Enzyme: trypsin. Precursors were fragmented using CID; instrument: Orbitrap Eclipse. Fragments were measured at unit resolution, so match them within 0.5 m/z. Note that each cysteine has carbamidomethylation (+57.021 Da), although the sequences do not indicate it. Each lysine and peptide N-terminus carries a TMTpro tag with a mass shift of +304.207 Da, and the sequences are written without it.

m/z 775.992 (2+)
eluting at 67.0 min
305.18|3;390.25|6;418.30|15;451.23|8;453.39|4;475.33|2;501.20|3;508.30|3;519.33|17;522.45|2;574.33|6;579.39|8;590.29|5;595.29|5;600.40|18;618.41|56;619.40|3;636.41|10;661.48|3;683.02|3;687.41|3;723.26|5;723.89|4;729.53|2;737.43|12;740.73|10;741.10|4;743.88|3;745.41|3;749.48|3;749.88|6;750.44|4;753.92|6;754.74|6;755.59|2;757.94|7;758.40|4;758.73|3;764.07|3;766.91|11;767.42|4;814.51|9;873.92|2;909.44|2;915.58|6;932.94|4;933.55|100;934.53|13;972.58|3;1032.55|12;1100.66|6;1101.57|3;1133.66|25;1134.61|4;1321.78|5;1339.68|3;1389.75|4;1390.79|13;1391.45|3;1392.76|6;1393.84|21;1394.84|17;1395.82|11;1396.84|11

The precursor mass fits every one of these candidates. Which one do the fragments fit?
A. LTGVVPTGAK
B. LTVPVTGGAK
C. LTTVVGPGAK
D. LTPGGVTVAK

Result: B, LTVPVTGGAK. Matched fragment ions of the b and y series: 9 for A, 15 for B, 9 for C and 7 for D.

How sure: 99%
Ion assignments:
- 390.25: a1
- 418.30: b1
- 451.23: y1
- 519.33: b2
- 522.45: y2
- 579.39: y3
- 600.40: b3-H2O
- 618.41: b3
- 636.41: y4
- 687.41: a4
- 737.43: y5
- 766.91: prec-H2O²⁺
- 814.51: b5
- 933.55: y7
- 934.53: y7 isotope
- 972.58: b7
- 1032.55: y8
- 1100.66: b9
- 1101.57: b9 isotope
- 1133.66: y9
- 1134.61: y9 isotope